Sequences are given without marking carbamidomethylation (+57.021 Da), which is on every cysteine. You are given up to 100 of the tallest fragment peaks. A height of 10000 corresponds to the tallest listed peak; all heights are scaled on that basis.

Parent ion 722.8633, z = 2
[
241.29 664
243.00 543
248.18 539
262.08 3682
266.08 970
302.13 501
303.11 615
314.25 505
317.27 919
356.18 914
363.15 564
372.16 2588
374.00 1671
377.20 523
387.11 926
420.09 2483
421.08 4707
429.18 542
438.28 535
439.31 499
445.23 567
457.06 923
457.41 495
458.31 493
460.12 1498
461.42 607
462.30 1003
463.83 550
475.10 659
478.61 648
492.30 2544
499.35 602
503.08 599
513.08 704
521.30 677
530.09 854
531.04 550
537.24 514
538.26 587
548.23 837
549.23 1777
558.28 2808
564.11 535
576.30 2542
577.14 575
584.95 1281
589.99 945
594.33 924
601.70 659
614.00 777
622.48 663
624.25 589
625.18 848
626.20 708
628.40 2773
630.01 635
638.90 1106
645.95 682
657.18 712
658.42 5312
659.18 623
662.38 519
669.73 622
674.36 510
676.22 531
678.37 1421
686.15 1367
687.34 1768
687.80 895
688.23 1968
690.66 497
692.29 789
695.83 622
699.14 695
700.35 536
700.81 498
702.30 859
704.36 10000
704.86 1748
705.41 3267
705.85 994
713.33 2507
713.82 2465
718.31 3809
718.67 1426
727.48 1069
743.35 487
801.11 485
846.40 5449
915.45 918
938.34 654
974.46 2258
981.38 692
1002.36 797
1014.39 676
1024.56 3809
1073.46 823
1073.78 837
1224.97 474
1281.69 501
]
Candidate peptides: {"[Acetyl]-AEEVKKPEESTR": "99%"}
PTMs: acetylation on the N-terminus
Formula: C60H101N17O24
Monoisotopic mass: 1443.7205 Da
Precursor error: -5.9 ppm
Bond coverage: 7 of 11
Measured neutral mass: 1443.712 Da
Residues whose order the peaks leave open: A1-E2, P7-E8, S10-R12
Interpreted peaks: 243.00 b2; 363.15 y3; 372.16 b3; 492.30 y4; 713.82 precursor-H2O(2+); 718.31 y6; 727.48 b6; 846.40 y7; 974.46 y8; 1073.46 y9

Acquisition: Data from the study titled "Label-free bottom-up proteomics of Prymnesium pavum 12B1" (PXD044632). The sample material stems from Prymnesium parvum. Experimental condition: strain: 12B1; material: lyophilized cell pellet; extract: tryptic peptides (urea/SDS lysate). Proteolysis: trypsin. Fragmentation was carried out by CID, with Orbitrap Fusion as the instrument. Expect fragment mass errors of up to 0.5 m/z.